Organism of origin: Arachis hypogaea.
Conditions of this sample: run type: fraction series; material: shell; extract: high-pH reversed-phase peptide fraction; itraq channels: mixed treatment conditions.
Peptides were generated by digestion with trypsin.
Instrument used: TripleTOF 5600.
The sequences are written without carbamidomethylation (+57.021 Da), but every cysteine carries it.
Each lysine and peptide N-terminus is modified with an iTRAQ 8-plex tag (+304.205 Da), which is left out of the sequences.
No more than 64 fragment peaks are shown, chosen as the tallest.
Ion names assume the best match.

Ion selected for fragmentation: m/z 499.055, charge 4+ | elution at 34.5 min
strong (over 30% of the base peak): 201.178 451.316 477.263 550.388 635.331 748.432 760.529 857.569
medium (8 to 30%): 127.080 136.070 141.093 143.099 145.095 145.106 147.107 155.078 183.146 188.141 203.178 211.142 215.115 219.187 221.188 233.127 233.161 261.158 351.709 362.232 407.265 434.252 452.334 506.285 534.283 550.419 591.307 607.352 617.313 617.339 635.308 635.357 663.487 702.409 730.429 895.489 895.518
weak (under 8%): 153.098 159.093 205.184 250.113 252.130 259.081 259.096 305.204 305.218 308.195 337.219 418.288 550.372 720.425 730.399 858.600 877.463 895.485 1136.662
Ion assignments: 451.316 (y1), 635.331 (b4), 760.529 (y4), 477.263 (b2), 550.388 (y2), 857.569 (y5), 534.283 (b3), 362.232 (b1), 617.313 (b4-H2O), 506.285 (a3), 407.265 (internal PPLV), 895.485 (b6), 730.399 (b5-H2O), 308.195 (internal PPL), 877.463 (b6-H2O)
Best match: GN[+0.9840]GTIFLAGPPLVK
Reliability: confident
PTMs: deamidation on N2 | Monoisotopic mass: 1992.1869 Da | Share of listed intensity explained: 40% | Protein: methylcrotonoyl-CoA carboxylase (Ahy_B10g103347, A0A444X3D6) | Protein positions: 251-264 | Protein's organism: Arachis hypogaea | Precursor neutral mass: 1992.191 Da | Order not fixed by the main ion series: I5-F6, L7-G9, P11-L12